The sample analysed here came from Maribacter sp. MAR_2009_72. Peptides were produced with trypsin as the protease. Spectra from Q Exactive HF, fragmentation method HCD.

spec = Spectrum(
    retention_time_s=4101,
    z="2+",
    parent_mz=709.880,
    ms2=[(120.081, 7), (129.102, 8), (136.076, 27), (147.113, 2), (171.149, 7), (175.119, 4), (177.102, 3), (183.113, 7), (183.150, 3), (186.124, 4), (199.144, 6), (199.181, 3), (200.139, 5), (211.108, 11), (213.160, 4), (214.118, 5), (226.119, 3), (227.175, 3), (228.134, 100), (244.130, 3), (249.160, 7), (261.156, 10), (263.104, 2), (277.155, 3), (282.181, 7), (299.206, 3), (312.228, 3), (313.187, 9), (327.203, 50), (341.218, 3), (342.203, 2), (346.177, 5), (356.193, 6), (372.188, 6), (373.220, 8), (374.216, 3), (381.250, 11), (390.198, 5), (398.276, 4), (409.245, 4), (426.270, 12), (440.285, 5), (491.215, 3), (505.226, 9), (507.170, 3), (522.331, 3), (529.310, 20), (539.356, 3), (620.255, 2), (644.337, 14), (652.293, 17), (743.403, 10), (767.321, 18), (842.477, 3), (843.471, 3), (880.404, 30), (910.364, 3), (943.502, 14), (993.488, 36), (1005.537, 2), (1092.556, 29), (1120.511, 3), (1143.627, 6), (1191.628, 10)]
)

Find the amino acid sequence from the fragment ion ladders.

In neutral form, the 2+ precursor at m/z 709.880 has a mass of 1417.745 Da.

y series (read from the C-terminus; start 19.018, water plus a proton):
y1 147.113: +128.095 = K
y2 261.156: +114.043 = N
y3 390.198: +129.042 = E
y4 505.226: +115.028 = D
y5 652.293: +147.067 = F
y6 767.321: +115.028 = D
y7 880.404: +113.083 = L/I
y8 993.488: +113.084 = L/I
y9 1092.556: +99.068 = V
y10 1191.628: +99.072 = V
The last y ion falls 227.12 short of MH+, which corresponds to a gap that fits A + R, or L/I + N, or Q + V (order open)

b-ion series, N-terminus onward, starting at 1.007 (a proton):
b2 228.134: +227.127 = a gap that fits A + R, or L/I + N, or Q + V (order open)
b3 327.203: +99.069 = V
b4 426.270: +99.067 = V
b5 539.356: +113.086 = L/I

Sequence with mass gaps: [gap 227.127]VVLLDFDENK. L = Leu or Ile.

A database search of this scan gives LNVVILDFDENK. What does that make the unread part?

227.127 = LN (calculated 227.127)
The whole peptide comes to 1417.745 Da, against 1417.745 measured.

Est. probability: 99%
Ion assignments: y1 = 147.11, y2 = 261.16, y3 = 390.20, y4 = 505.23, y5 = 652.29, y6 = 767.32, y7 = 880.40, y8 = 993.49, y9 = 1092.56, y10 = 1191.63, b2 = 228.13, b3 = 327.20, b4 = 426.27, b5 = 539.36, y1-H2O = 129.10, y2-NH3 = 244.13, y3-H2O = 372.19, y11-H2O 2+ = 644.34, b2-NH3 = 211.11, b4-NH3 = 409.25, b5-NH3 = 522.33, a2 = 200.14, a3 = 299.21, a4 = 398.28, int. VV-CO = 171.15, int. NV-CO = 186.12, int. VV = 199.14, int. IL-CO = 199.18, int. VI = 213.16, int. NV = 214.12, int. IL = 227.18, int. DF = 263.10, int. VVI = 312.23, int. NVV = 313.19, int. ILD = 342.20, int. LDFD = 491.22, int. DFDE = 507.17, F immonium = 120.08